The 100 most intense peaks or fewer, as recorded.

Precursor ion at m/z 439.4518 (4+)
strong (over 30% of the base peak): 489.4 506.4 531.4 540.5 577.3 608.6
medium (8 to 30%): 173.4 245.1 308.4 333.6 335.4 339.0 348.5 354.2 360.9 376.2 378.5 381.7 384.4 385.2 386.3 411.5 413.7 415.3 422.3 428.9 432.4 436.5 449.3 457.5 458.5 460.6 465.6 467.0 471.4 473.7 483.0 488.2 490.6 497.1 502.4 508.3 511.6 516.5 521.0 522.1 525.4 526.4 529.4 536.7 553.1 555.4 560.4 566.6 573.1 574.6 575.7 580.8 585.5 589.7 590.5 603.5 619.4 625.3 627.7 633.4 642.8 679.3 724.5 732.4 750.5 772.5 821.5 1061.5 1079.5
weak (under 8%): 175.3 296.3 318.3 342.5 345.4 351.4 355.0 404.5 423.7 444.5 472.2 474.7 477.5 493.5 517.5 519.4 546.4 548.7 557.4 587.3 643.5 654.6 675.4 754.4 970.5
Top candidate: FC[Carbamidomethyl]YHDRLSVAGNC[Carbamidomethyl]R
Confidence: confident, 99%
Mods: carbamidomethylation on C2 and carbamidomethylation on C13 | Calculated mass: 1753.7777 Da | Mass error: +0.2 ppm | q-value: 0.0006 | Protein: NADH-ubiquinone oxidoreductase 75 kDa subunit, mitochondrial (NDUFS1, A0ABM5EMY0) | Order not fixed by the main ion series: F1-C2, D5-L7
Matched peaks:
- b8^2+, 540.5
- b8-H2O^2+, 531.4
- y4, 506.4
- b4, 608.6
- y5, 577.3
- y4-NH3, 489.4
- y3, 449.3
- b7^2+, 497.1
- y2, 335.4
- y5-NH3, 560.4
- b8, 1079.5
- y10^2+, 574.6
- b2, 308.4
- b3, 471.4
- y12^2+, 724.5
- y2-NH3, 318.3
- y1, 175.3

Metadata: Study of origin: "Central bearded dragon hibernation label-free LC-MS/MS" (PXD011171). The sample was prepared from Pogona vitticeps. Protein cleavage by trypsin. Measured on Orbitrap Fusion Lumos. Fragment masses are of low resolution, good to about 0.5 m/z.